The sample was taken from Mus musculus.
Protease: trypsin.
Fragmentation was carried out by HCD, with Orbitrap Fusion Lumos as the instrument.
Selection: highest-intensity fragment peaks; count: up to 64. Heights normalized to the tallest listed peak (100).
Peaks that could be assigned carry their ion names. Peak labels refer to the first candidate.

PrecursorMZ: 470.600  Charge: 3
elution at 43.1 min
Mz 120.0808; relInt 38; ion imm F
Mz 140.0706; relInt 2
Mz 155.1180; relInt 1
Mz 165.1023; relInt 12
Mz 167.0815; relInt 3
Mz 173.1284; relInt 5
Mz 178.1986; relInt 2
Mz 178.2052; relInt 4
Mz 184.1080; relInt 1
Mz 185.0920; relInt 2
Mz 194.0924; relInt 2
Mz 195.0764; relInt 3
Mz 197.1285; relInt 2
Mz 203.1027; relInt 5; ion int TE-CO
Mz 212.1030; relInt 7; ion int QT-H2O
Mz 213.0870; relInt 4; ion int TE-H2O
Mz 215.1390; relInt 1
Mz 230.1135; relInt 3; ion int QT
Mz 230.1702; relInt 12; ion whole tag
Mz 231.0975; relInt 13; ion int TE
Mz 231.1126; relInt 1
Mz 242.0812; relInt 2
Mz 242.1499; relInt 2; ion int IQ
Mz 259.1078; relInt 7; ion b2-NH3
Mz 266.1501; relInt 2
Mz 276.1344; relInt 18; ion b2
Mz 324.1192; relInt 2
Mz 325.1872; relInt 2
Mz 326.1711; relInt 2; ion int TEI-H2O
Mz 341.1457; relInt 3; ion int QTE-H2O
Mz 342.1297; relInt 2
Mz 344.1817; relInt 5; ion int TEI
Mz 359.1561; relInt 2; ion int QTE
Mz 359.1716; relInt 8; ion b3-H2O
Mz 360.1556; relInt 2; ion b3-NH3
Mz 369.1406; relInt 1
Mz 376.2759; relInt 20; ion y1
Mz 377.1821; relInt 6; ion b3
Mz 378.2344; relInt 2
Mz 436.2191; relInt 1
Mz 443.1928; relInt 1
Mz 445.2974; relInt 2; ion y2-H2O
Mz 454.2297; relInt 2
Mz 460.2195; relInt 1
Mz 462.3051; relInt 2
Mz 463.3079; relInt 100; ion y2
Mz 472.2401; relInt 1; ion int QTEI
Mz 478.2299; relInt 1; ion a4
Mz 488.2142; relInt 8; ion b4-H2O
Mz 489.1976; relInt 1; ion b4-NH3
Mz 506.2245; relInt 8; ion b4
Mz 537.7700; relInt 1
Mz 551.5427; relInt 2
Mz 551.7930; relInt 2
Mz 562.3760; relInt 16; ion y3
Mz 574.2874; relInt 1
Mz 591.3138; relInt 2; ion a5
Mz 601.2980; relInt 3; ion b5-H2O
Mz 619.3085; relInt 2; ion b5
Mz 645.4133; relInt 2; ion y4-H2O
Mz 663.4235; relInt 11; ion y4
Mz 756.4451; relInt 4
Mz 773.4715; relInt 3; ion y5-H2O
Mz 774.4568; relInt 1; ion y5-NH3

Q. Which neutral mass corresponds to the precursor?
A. Subtract 1.00728 from the m/z and multiply the result by 3: 1408.778 Da.

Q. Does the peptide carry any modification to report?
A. Yes, it carries a TMT 6/10/11-plex tag on K10.

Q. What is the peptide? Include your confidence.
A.
#1 FQTEIQTVSK[TMT6plex]: 99%